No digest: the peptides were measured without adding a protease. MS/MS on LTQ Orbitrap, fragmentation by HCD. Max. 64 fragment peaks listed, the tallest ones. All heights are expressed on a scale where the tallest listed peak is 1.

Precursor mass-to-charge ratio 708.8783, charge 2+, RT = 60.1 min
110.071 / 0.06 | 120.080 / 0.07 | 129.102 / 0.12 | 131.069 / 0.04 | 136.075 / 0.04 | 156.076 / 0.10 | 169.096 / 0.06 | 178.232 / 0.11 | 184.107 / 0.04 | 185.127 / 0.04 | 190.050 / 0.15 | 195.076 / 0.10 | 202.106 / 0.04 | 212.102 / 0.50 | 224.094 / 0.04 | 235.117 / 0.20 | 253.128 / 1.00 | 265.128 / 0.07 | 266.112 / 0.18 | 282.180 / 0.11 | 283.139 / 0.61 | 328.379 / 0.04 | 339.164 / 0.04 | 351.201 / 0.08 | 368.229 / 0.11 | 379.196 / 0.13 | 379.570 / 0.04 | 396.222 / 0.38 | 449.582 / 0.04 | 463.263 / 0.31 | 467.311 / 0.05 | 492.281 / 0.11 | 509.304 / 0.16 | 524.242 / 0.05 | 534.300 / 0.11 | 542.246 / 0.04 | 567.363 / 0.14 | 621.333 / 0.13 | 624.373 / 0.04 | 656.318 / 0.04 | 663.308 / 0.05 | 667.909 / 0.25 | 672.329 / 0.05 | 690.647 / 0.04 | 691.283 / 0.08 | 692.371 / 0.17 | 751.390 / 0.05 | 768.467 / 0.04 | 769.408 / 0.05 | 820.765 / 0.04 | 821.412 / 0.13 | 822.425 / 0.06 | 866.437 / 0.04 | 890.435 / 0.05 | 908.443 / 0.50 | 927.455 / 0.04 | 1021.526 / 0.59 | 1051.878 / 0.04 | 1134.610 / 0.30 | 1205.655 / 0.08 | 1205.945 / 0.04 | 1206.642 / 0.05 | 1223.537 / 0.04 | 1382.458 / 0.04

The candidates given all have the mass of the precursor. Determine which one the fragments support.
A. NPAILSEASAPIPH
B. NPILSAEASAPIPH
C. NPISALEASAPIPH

A, that is, NPAILSEASAPIPH.

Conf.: 0.99
Ions assigned: 110.071 immonium H, 156.076 y1, 169.096 int. PA, 184.107 a2, 185.127 int. AI, 195.076 b2-NH3, 212.102 b2, 235.117 y2-H2O, 253.128 y2, 265.128 b3-H2O, 266.112 b3-NH3, 282.180 int. PAI, 283.139 b3, 368.229 a4, 379.196 b4-NH3, 396.222 b4, 463.263 y4, 492.281 b5-NH3, 509.304 b5, 534.300 y5, 621.333 y6, 692.371 y7, 821.412 y8, 822.425 y8 iso1, 890.435 y9-H2O, 908.443 y9, 1021.526 y10, 1134.610 y11, 1205.655 y12, 1206.642 y12 iso1